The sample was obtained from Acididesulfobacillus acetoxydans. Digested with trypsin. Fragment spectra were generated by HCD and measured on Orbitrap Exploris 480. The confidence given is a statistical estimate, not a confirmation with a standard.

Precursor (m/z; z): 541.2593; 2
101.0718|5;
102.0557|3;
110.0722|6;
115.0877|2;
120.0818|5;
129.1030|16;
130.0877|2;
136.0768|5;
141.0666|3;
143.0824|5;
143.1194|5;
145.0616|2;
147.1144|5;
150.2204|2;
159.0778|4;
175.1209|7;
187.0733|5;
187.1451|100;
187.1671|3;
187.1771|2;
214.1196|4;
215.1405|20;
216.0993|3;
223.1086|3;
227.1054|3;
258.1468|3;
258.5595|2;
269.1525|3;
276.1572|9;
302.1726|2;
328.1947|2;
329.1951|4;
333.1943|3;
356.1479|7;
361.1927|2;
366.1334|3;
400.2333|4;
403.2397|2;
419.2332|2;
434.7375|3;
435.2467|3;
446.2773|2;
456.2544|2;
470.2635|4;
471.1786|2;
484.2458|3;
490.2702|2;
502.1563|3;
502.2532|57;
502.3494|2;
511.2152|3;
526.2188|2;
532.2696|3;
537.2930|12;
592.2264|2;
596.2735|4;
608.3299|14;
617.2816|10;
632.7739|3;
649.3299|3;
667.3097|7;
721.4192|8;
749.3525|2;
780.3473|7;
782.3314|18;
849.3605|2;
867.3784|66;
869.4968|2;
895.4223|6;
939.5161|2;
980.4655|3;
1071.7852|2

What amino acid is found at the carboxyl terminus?
The residue is lysine (K).

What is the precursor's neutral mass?
1080.504 Da, found by subtracting 1.00728 from the m/z and multiplying the difference by 2.

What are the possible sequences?
TLSYDPEEK 0.99

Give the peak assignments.
147.11: y(1) +K, 276.16: y(2) +E, 502.25: y(4) +PE, 617.28: y(5) +D, 780.35: y(6) +Y, 867.38: y(7) +S, 980.47: y(8) +L, 215.14: b(2) +TL, 302.17: b(3) +S, 129.10: y(1)-18, 130.09: y(1)-17, 258.15: y(2)-18, 484.25: y(4)-18, 849.36: y(7)-18, 187.15: a(2), 227.11: internal PE, 356.15: internal PEE, 366.13: internal SYD, 471.18: internal DPEE, 102.06: Imm-E, 136.08: Imm-Y
Apparently also in the isolation window: GEIDAEEYR, 2+, precursor 541.25. Ions: 175.12: y(1), 187.07: b(2), 596.27: y(4), 667.31: y(5), 782.33: y(6), 895.42: y(7)